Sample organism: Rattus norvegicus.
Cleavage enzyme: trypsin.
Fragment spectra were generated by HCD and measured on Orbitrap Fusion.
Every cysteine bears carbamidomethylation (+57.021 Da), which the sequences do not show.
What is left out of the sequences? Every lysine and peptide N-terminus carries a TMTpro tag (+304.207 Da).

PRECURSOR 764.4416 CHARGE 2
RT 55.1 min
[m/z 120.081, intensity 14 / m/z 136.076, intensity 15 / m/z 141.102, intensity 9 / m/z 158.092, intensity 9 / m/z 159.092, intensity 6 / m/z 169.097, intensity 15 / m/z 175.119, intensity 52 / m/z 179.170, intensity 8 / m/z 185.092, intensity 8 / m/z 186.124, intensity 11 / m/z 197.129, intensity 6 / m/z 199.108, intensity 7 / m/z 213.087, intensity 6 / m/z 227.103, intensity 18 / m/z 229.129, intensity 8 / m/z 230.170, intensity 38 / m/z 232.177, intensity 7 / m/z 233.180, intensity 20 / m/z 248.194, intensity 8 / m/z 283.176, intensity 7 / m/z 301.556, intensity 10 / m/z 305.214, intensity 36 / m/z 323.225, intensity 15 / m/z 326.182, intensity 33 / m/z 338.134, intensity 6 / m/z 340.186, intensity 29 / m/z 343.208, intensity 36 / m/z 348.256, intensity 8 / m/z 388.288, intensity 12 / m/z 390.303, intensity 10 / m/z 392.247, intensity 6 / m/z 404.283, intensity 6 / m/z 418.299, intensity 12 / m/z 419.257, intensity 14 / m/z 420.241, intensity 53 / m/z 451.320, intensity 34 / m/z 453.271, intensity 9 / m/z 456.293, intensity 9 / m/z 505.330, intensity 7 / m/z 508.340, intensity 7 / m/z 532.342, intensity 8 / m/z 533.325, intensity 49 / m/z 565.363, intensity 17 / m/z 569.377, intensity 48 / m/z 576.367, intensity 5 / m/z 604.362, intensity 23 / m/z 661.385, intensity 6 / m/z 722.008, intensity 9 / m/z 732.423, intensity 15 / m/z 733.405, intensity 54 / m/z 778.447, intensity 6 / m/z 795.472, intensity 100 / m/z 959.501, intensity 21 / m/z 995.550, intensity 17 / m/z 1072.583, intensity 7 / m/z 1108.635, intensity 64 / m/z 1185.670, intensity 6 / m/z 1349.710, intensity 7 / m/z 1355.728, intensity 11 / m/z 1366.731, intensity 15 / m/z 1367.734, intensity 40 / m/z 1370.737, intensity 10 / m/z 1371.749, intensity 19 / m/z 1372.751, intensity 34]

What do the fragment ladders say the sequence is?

Charge 2+ and m/z 764.4416 put the neutral mass of the precursor at 1526.869 Da.

From the C-terminus, the y series, with water plus one proton (19.018) as its origin:
y1 175.119: +156.101 = R
y3 343.208: +168.089 = possibly A + P (order not shown)
y4 456.293: +113.085 = L/I
y5 569.377: +113.084 = L/I
y7 795.472: +226.095 = possibly E + P (order not shown)
y9 995.550: +200.078 = possibly A + E (order not shown)
y10 1108.635: +113.085 = L/I
Remainder from the last y ion to MH+: 419.24 = D with the terminal +304.21

The b ladder begins at 1.007 (a proton) and is read from the N-terminus:
b1 420.241: +419.234 = D with the terminal +304.21
b2 533.325: +113.084 = L/I
b3 604.362: +71.037 = A
b4 733.405: +129.043 = E
b6 959.501: +226.096 = possibly E + P (order not shown)
b7 1072.583: +113.082 = L/I
b8 1185.670: +113.087 = L/I
End of the b ladder to MH+ - H2O: 324.20 = unidentified residues

These singly charged ions give only part of the sequence: DLAE{226.096}LL{168.089}R. Any L could be I.

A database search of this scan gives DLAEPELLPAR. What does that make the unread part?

- PE: calculated 226.095, observed 226.096
- PA: calculated 168.090, observed 168.089
The peptide's calculated mass is 1526.863 Da.

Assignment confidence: firm, 99%
Matched peaks: 141.102 -> int PA-CO, 158.092 -> y1-NH3, 169.097 -> int PA, 175.119 -> y1, 199.108 -> int EP-CO, 227.103 -> int EP, 229.129 -> y2-NH3, 305.214 -> cleaved tag, 326.182 -> y3-NH3, 340.186 -> int PEL, 343.208 -> y3, 392.247 -> a1, 420.241 -> b1, 453.271 -> int PELL, 456.293 -> y4, 505.330 -> a2, 533.325 -> b2, 569.377 -> y5, 576.367 -> a3, 604.362 -> b3, 733.405 -> b4, 778.447 -> y7-NH3, 795.472 -> y7, 959.501 -> b6, 995.550 -> y9, 1072.583 -> b7, 1108.635 -> y10, 1185.670 -> b8